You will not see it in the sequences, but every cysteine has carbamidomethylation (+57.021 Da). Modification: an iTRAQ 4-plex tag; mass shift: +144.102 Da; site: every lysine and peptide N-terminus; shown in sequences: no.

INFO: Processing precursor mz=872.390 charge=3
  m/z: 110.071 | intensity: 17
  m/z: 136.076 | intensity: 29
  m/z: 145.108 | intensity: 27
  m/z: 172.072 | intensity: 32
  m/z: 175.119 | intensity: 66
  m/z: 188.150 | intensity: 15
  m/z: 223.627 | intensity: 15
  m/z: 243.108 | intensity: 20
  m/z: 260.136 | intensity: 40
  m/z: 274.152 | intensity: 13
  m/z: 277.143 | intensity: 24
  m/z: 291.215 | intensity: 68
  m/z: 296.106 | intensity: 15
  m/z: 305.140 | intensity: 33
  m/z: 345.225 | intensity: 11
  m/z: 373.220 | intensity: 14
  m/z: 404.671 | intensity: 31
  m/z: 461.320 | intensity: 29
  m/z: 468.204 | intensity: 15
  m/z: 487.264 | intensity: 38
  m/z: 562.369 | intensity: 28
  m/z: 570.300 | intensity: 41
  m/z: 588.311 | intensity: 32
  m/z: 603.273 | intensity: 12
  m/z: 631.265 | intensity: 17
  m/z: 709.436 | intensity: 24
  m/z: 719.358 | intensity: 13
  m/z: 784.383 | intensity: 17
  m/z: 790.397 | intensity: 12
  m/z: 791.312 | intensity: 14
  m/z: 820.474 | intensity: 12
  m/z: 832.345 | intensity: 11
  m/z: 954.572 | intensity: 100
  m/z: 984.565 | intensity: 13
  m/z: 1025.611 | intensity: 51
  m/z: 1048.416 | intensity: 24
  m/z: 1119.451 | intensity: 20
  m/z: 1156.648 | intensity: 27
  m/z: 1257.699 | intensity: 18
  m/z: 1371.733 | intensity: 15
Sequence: CYYSNTDAVIYVVDSCDRDR [90%]
Formula: C107[13C]3H167N30[15N]O39S2
Intensity explained: 34%
Bond coverage: 9 of 19
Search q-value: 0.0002
Source protein: ADP-ribosylation factor-like protein 1 (Arl1, P61211)
Location: 80-99
Measured neutral mass: 2614.148 Da
Matched peaks:
- 136.076: immonium Y
- 145.108: intact tag
- 175.119: y(1)
- 223.627: y(3) 2+
- 277.143: a(1)
- 305.140: b(1)
- 404.671: y(6) 2+
- 468.204: b(2)
- 603.273: a(3)
- 631.265: b(3)
- 784.383: y(13) 2+
- 791.312: y(6)-NH3
- 832.345: b(5)
- 1048.416: b(7)
- 1119.451: b(8)

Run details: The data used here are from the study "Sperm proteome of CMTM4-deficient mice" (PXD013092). Sample origin: Mus musculus. Recorded for this sample: material: sperm; itraq mix: Cmtm4 knockout and wild type. The proteins had been digested by trypsin. Acquisition was done on Q Exactive.